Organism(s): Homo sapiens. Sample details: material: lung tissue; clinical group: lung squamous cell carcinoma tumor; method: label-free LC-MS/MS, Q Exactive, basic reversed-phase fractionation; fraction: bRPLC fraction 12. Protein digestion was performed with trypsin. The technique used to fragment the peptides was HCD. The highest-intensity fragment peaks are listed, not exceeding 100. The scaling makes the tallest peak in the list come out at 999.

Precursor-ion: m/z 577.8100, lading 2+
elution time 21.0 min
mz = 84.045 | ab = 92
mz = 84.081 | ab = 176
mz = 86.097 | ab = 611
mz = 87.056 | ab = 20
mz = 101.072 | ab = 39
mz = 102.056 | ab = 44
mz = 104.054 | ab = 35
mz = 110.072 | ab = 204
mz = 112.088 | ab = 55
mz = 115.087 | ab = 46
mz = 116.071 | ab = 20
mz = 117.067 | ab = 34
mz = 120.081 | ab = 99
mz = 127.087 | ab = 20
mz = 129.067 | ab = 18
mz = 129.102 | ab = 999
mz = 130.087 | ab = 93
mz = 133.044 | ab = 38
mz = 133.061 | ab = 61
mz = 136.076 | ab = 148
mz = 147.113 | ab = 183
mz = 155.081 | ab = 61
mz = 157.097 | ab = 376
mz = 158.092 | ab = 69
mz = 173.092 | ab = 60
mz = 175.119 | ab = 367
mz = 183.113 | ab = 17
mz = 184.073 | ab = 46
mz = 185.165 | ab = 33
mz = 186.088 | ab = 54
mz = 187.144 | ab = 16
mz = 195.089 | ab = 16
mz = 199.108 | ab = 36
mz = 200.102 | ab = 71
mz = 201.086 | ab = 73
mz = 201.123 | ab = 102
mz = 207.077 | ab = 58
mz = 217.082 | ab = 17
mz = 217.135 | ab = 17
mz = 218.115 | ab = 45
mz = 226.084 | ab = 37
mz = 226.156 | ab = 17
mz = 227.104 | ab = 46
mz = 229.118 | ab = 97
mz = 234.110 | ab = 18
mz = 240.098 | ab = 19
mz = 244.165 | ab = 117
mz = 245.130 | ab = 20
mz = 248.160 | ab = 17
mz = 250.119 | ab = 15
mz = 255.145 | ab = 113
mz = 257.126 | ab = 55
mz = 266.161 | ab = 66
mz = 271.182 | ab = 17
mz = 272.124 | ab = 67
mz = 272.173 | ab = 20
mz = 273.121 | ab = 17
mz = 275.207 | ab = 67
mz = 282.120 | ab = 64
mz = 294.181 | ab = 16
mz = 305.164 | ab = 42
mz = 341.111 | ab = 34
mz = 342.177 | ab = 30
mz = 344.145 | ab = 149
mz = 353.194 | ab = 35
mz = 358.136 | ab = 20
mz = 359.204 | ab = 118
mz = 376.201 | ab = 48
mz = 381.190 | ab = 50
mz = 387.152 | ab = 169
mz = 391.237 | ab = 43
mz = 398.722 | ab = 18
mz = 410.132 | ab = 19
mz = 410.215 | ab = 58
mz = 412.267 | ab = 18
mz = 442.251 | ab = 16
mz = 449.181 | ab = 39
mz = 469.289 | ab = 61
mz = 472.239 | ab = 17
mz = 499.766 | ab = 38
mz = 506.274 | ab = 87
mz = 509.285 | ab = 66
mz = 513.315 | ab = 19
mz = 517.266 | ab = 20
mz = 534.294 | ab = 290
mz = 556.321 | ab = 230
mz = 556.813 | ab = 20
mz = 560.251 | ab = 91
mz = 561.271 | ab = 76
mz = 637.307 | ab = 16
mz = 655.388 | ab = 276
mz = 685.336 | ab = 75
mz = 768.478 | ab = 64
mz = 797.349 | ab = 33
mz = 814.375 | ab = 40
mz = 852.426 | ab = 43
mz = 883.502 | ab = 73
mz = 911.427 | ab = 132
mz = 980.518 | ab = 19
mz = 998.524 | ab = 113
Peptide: [Carbamyl]-IDDIVSGHKK (99%)
Precursor error: -3.2 ppm
Explained intensity: 54%
Protein: T-complex protein 1 subunit gamma (CCT3, P49368)
Species: Homo sapiens
Residues whose order the peaks leave open: none
Peak labels:
* 129.102 = a1+
* 86.097 = immonium L/I
* 157.097 = b1+
* 655.388 = y6+
* 556.321 = y5+
* 110.072 = immonium H
* 147.113 = y1+
* 84.081 = immonium K-NH3
* 387.152 = b3+
* 344.145 = internal-DDI
* 998.524 = y9+
* 201.123 = internal-DI-CO
* 229.118 = internal-DI
* 130.087 = y1-NH3+
* 883.502 = y8+
* 272.124 = b2+
* 275.207 = y2+
* 266.161 = internal-HK
* 768.478 = y7+
* 282.120 = internal-SGH
* 469.289 = y4+
* 410.215 = internal-SGHK
* 381.190 = internal-VSGH
* 499.766 = y9++
* 980.518 = y9-H2O+
* 412.267 = y3+
* 195.089 = internal-GH
* 442.251 = y8++